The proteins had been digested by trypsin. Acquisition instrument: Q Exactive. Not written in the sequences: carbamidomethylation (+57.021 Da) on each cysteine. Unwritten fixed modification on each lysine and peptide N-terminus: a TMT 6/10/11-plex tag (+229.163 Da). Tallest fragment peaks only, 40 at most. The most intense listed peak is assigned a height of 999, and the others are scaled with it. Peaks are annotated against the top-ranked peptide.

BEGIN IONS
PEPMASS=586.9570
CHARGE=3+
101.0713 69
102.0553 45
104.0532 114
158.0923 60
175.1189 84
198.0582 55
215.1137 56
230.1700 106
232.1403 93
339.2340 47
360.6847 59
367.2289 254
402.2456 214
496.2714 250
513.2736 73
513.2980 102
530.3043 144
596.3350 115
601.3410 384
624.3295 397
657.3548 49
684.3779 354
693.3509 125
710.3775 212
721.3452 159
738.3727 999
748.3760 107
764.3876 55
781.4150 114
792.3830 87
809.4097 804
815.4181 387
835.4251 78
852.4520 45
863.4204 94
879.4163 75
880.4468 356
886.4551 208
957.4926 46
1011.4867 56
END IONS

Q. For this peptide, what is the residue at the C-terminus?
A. Arginine [R].

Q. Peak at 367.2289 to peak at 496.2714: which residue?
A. A difference of 129.0425 is observed; it matches glutamate (E), residue mass 129.0426.

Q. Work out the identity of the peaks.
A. y1 = 175.1189; y2 = 232.1403; y4 = 402.2456; y5 = 530.3043; y6 = 601.3410; y7 = 748.3760; y8 = 879.4163; b1 = 367.2289; b2 = 496.2714; b3 = 624.3295; b4 = 738.3727; b5 = 809.4097; b6 = 880.4468; b7 = 1011.4867; y1-NH3 = 158.0923; y2-NH3 = 215.1137; y5-NH3 = 513.2736; y7-CH4SO = 684.3779; y8-CH4SO = 815.4181; y9-CH4SO = 886.4551; y10-CH4SO = 957.4926; b4-NH3 = 721.3452; b4-H2O^2 = 360.6847; b5-NH3 = 792.3830; b6-NH3 = 863.4204; a1 = 339.2340; a3 = 596.3350; a4 = 710.3775; a5 = 781.4150; a6 = 852.4520; imm(Q) = 101.0713; imm(E) = 102.0553; imm(M) = 104.0532; cleaved tag = 230.1700

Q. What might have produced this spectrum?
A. HEQNAAMM[Oxidation]AQGIGR
Estimated confidence: very strong

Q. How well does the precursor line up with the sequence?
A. The error is -0.7 ppm relative to the theoretical m/z of 586.9574.

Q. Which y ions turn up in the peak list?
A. y1, y2, y4, y5, y6, y7 and y8.